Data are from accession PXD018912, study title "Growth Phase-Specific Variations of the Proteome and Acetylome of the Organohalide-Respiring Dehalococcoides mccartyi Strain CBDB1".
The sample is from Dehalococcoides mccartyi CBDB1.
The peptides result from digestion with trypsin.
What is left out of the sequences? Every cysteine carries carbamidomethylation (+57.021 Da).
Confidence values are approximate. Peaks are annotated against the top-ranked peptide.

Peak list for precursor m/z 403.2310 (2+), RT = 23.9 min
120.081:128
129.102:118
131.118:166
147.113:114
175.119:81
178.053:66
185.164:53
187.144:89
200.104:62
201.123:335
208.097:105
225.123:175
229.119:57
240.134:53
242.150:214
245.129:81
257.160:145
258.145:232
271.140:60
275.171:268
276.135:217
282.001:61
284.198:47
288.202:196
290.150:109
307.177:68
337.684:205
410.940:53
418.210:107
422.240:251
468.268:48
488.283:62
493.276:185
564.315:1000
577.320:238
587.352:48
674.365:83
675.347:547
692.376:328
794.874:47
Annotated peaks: y1 +K at 147.11, y2 +Q at 275.17, y3 +F at 422.24, y4 +A at 493.28, y5 +A at 564.32, y6 +Q at 692.38, b2 +IQ at 242.15, y1-H2O at 129.10, y2-H2O at 257.16, y2-NH3 at 258.15, y6-NH3 at 675.35, b2-NH3 at 225.12, int QA at 200.10, int QAA at 271.14, int FQ at 276.14, int AAF at 290.15, int QAAF at 418.21, imm F at 120.08
Ranking:
- IQAAFQK, 99%
PTMs: none
Molecular formula: C37H60N10O10
Calculated mass: 804.4494 Da
Precursor error: -2.4 ppm
Share of listed intensity explained: 66%
Bonds covered: 6 of 6
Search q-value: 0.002
Precursor neutral mass: 804.447 Da